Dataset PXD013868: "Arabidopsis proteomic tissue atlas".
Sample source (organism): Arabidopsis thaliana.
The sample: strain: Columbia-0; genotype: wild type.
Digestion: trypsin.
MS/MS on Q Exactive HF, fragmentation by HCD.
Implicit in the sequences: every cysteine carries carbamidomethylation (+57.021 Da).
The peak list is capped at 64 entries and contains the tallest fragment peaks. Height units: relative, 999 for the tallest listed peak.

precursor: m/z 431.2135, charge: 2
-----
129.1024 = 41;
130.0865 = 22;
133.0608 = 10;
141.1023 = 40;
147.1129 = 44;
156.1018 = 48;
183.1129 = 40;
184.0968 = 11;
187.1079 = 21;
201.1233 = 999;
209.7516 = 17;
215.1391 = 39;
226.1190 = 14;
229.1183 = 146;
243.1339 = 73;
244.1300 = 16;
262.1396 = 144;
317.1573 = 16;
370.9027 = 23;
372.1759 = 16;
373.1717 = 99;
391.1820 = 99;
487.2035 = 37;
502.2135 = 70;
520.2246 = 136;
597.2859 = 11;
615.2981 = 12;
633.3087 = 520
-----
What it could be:
  DILEEDK (confidence 0.99)
Modifications: none
Monoisotopic mass: 860.4127 Da
Intensity explained: 92%
Bond coverage: 5 of 6
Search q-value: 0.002
Residues whose order the peaks leave open: D1-I2
Identified fragments: [(129.1024, "y1-H2O"), (130.0865, "y1-NH3"), (147.1129, "y1"), (201.1233, "a2"), (215.1391, "int LE-CO"), (229.1183, "b2"), (243.1339, "int LE"), (244.1300, "y2-H2O"), (262.1396, "y2"), (317.1573, "y5(2+)"), (372.1759, "int LEE"), (373.1717, "y3-H2O"), (391.1820, "y3"), (487.2035, "int LEED"), (502.2135, "y4-H2O"), (520.2246, "y4"), (615.2981, "y5-H2O"), (633.3087, "y5")]